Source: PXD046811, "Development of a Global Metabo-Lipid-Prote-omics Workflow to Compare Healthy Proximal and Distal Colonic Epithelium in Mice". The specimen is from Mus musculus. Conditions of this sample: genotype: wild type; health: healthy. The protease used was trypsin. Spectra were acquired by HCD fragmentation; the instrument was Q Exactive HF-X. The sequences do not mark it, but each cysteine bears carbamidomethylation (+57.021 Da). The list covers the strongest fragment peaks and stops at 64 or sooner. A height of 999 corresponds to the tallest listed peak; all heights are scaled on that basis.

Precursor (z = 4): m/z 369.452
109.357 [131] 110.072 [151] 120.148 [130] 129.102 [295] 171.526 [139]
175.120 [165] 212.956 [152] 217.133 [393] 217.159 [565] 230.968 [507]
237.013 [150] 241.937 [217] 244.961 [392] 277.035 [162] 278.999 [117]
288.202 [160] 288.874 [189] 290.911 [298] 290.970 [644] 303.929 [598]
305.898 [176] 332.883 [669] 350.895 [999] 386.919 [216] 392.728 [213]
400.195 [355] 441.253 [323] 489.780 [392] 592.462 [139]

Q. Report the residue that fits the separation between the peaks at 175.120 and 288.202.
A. The peaks are 113.082 apart, matching leucine or isoleucine (L/I) with residue mass 113.084.

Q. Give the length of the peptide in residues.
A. It contains 12 residues.

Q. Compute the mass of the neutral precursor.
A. 1473.779 Da, calculated as (m/z − 1.00728) × 4.

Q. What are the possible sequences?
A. RNEPPPPRNELR
ID confidence: confident, 99%
Also possible: none

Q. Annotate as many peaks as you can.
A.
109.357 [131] [?] 110.072 [151] [?] 120.148 [130] [?] 129.102 [295] [?] 171.526 [139] [?]
175.120 [165] [y1] 212.956 [152] [?] 217.133 [393] [?] 217.159 [565] [?] 230.968 [507] [?]
237.013 [150] [?] 241.937 [217] [?] 244.961 [392] [?] 277.035 [162] [?] 278.999 [117] [?]
288.202 [160] [y2] 288.874 [189] [?] 290.911 [298] [?] 290.970 [644] [?] 303.929 [598] [?]
305.898 [176] [?] 332.883 [669] [?] 350.895 [999] [?] 386.919 [216] [?] 392.728 [213] [y6^2+]
400.195 [355] [b3] 441.253 [323] [y7^2+] 489.780 [392] [y8^2+] 592.462 [139] [?]

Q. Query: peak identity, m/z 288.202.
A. m/z 288.202 corresponds to y2, i.e. the last 2 residues (LR), charge 1+.

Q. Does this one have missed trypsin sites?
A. Missed after R1 and R8; count 2.

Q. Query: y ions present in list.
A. y1, y2, y6, y7 and y8.